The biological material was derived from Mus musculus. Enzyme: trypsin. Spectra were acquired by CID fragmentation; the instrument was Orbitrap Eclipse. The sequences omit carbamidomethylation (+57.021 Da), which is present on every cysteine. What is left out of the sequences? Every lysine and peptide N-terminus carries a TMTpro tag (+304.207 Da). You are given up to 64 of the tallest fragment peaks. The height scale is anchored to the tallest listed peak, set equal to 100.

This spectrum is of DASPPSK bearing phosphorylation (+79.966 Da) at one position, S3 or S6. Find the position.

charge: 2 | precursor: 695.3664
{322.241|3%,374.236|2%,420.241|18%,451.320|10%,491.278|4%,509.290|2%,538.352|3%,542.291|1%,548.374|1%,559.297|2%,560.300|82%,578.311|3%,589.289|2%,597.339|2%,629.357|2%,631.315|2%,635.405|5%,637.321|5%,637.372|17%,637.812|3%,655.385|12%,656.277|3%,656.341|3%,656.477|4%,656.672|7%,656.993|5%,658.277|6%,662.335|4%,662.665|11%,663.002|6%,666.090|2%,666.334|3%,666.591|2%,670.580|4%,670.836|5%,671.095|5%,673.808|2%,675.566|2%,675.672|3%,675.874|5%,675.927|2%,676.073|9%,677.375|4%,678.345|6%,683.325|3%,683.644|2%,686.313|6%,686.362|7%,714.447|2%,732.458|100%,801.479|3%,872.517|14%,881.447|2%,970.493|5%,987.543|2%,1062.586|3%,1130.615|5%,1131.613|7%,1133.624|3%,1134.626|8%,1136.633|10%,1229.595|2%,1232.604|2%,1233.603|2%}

The location is S3: DAS(+79.97)PPSK. Modification at S3 explains y3 at 635.405, b3 at 658.277 and y4 at 732.458; modification at S6 does not.

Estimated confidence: 99%
Peak assignments:
* 451.320 = y1
* 538.352 = y2
* 635.405 = y3
* 732.458 = y4
* 970.493 = y6
* 420.241 = b1
* 491.278 = b2
* 658.277 = b3
* 714.447 = y4-H2O
* 801.479 = y5-H3PO4
* 881.447 = y5-H2O
* 872.517 = y6-H3PO4
* 560.300 = b3-H3PO4
* 686.362 = p-H2O 2+